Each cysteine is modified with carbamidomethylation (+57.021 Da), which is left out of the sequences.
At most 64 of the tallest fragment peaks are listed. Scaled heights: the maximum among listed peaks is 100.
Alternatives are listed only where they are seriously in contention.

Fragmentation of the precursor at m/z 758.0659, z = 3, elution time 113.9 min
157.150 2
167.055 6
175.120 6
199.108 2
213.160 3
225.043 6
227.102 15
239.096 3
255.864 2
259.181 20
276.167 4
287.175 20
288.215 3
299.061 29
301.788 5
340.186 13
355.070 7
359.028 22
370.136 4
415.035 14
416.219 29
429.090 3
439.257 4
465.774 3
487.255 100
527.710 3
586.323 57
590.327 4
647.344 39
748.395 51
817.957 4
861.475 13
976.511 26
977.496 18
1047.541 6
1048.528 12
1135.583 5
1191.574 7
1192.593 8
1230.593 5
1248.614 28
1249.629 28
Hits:
1) (+26)-IFEAVPELVGGSADLTGSNLTR (prob. 0.90)
Mods: an acetaldehyde adduct on the N-terminus; Theoretical neutral mass: 2271.1747 Da; Precursor error: +0.5 ppm; Matched intensity: 70%; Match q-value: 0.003; Source protein: Transketolase (SMACR_04018, A0A8S8ZPE7); Organism: Sordaria macrospora; Residues whose order the peaks leave open: I1-F2, P6-V9, G11-S12, S18-L20
Fragment annotation:
487.255: b4
586.323: b5
748.395: y7
647.344: y6
416.219: b3
1248.614: y13
976.511: y9
287.175: b2
259.181: a2
227.102: int PE
861.475: y8
340.186: int PEL
1191.574: y12
175.120: y1
1047.541: y10
1230.593: y13-H2O
276.167: y2
590.327: y5
439.257: int VPEL
213.160: int LV
199.108: int PE-CO

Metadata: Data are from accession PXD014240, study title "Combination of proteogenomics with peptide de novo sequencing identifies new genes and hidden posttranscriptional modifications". The sample under study is from Sordaria macrospora. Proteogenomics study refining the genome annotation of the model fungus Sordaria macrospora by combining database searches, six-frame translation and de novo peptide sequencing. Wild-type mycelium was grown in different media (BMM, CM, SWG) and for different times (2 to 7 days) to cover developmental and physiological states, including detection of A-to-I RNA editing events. Sample details: strain: R19027 (wild type); genotype: wild type; genome: PRJNA391581; material: mycelium; time: 7 days; medium: BMM liquid medium; method: trypsin digestion, pH 8. The protein sample was treated with trypsin for digestion.